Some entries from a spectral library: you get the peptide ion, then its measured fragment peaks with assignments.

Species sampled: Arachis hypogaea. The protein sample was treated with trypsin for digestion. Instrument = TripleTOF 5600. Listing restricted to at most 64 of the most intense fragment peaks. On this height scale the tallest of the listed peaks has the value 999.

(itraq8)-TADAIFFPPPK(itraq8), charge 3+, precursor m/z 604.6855
110.074/531
136.079/991
138.040/394
143.102/364
145.106/429
159.095/731
160.094/394
175.117/330
197.132/362
201.182/537
219.193/668
244.149/335
259.096/330
304.225/270
305.213/537 (intact tag)
317.170/171
323.213/489 (y3 2+)
328.170/141
361.156/162
374.223/163
376.253/270
404.280/520
418.290/339
420.249/195
433.268/261
451.318/999 (y1)
456.218/215
468.271/213
475.290/171
477.296/195 (b2)
489.326/229
502.246/149
516.328/195
517.347/227
522.352/459
533.285/172
535.303/254
538.313/199
546.355/359
548.358/526
566.319/164
592.336/497
635.348/196
645.410/263 (y3)
645.442/434
663.357/693 (b4)
664.337/227
664.401/172
742.472/293 (y4)
743.317/172
767.391/163
776.441/558 (b5)
781.419/171
789.400/231
790.454/205
795.425/292
863.487/237
895.507/164
904.509/162
913.540/162
923.506/312 (b6)
1043.597/151
1059.630/172
1081.524/255
ID confidence: 0.99

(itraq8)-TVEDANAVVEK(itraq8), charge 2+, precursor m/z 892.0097
136.074/247
141.098/247
161.115/211
201.183/666
203.182/361
205.188/299
219.190/799
305.211/212 (intact tag)
344.156/202
362.236/309
388.249/600
406.253/647 (b1)
443.226/197
451.310/851 (y1)
477.332/148 (a2)
487.299/248
505.322/498 (b2)
560.308/112
580.354/684 (y2)
634.371/803 (b3)
649.335/150
679.406/197
679.432/598 (y3)
701.296/148
708.359/112
749.381/999
820.422/296 (b5)
883.007/395 (parent-H2O 2+)
883.494/395 (parent-NH3 2+)
917.474/211
934.481/553 (b6)
963.581/299 (y6)
978.522/249
1005.484/449
1005.515/397 (b7)
1005.548/400
1034.615/349 (y7)
1104.577/750 (b8)
1105.619/299
1149.646/448 (y8)
1174.600/161
1203.667/494 (b9)
1204.652/164
1278.679/260 (y9)
1332.688/643 (b10)
1349.697/197
1377.747/261 (y10)
1460.739/197
1478.738/350
1478.792/703
1478.853/249
1479.827/396
ID confidence: 0.99

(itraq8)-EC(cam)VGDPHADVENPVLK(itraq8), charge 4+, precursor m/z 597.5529
110.073/285 (immonium H)
129.103/102
136.078/110
143.101/168
145.107/176
147.109/153
153.107/102
162.098/87
163.113/102
169.135/117
175.115/88
187.129/86
201.182/719
203.185/124
205.193/117
207.119/95
215.127/126
217.139/101
219.192/280
221.191/103
235.120/315
305.213/234 (intact tag)
306.160/80
323.220/87
324.137/89
375.233/102
403.166/74
404.280/387
421.174/242
421.192/221
434.247/160
434.262/204 (b1)
451.299/109
451.311/288 (y1)
451.326/354
492.258/109
520.247/124 (int(PHADV))
532.344/76
538.348/110
564.396/650 (y2)
564.426/88
594.260/105
632.378/116
639.418/87
643.292/219 (b9 2+)
649.299/161
687.388/161
693.360/108 (b3)
721.358/190
757.333/83 (b11 2+)
757.370/110
763.336/189
763.367/102
793.408/79
814.391/95
864.419/80
865.375/403
865.407/999 (b5)
865.442/172
957.545/122
1099.515/115 (b7)
1192.683/82
1582.719/96
1627.698/197
ID confidence: 0.99

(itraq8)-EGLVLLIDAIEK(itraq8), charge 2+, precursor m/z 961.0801
141.098/201
143.102/206
145.106/245
147.110/168
159.095/299
175.118/181
201.184/561
203.183/194
219.195/402
221.197/231
259.096/362
298.159/467
305.215/167
346.133/427
383.170/349
418.286/213
434.256/308 (b1)
450.309/181
451.314/999 (y1)
451.335/171
466.207/272
484.209/251
484.226/467
491.270/260 (b2)
576.373/207 (a3)
580.349/402 (y2)
595.235/222
595.261/274
604.346/337
604.374/413
619.350/726
681.402/233
703.400/272
703.429/467 (b4)
710.275/421
710.293/252
728.284/504
728.307/283
731.449/263
734.384/199
738.386/182
764.489/245 (y4)
795.420/414
795.453/194
806.464/173
816.502/480 (b5)
879.484/205
891.497/245
908.517/610
908.544/377
908.570/219
914.349/206
914.386/193
929.596/375 (b6)
991.546/245
1005.559/180
1007.571/220
1007.607/258
1013.417/208
1076.583/192
1175.669/192
1181.619/181
1193.701/180
1341.832/180 (b10)
ID confidence: 0.99